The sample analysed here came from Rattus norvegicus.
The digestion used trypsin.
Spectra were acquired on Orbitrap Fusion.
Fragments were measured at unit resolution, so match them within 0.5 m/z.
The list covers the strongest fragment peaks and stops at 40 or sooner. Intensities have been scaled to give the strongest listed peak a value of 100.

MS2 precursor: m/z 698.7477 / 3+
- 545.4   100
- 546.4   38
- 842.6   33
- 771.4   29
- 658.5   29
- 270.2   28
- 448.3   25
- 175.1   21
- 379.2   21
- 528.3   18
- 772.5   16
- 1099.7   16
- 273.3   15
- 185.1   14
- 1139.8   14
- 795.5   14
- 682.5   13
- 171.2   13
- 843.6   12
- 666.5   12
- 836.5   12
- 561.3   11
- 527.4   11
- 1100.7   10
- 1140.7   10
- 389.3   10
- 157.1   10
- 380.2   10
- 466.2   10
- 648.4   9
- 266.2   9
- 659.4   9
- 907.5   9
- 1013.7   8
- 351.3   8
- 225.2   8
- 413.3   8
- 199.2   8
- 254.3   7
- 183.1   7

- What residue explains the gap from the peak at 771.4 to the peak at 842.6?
  The match is alanine (A): gap 71.2, residue mass 71.0.

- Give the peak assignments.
  175.1 is y1 +R; 448.3 is y4 +SSV; 545.4 is y5 +P; 273.3 is y5++; 658.5 is y6 +L; 771.4 is y7 +L; 842.6 is y8 +A; 1099.7 is y11 +SGI; 171.2 is b2 +IG; 270.2 is b3 +V; 682.5 is b7; 795.5 is b8 +I; 1139.8 is b12; 157.1 is y1-H2O; 527.4 is y5-H2O; 528.3 is y5-NH3; 546.4 is y5 isotope; 659.4 is y6 isotope; 772.5 is y7 isotope; 843.6 is y8 isotope; 1100.7 is y11 isotope; 1140.7 is b12 isotope

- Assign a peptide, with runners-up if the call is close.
  IGVFPPAISISGIALLPSSVR (0.99)

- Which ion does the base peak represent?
  m/z 545.4 corresponds to y5, i.e. the last 5 residues (PSSVR), charge 1+.

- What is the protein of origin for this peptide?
  Phosphatidylinositol transfer protein, cytoplasmic 1 (Pitpnc1, A0A8I6A182), residues 249 to 269; the same sequence is also encoded elsewhere (other genes: 1).